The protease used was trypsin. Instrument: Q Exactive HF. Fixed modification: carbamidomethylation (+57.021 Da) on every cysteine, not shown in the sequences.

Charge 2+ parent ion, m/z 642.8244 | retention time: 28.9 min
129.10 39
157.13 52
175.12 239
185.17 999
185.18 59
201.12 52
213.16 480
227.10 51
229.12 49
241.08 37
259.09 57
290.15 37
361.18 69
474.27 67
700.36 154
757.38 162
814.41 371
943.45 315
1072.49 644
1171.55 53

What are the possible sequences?
IVEEGGPELADR (very high)

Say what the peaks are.
175.12 (y1), 185.17 (a2), 201.12 (int. VE-CO), 213.16 (b2), 227.10 (int. PE), 229.12 (int. VE), 241.08 (int. EE-H2O), 259.09 (int. EE), 290.15 (y2), 361.18 (y3), 474.27 (y4), 700.36 (y6), 757.38 (y7), 814.41 (y8), 943.45 (y9), 1072.49 (y10), 1171.55 (y11)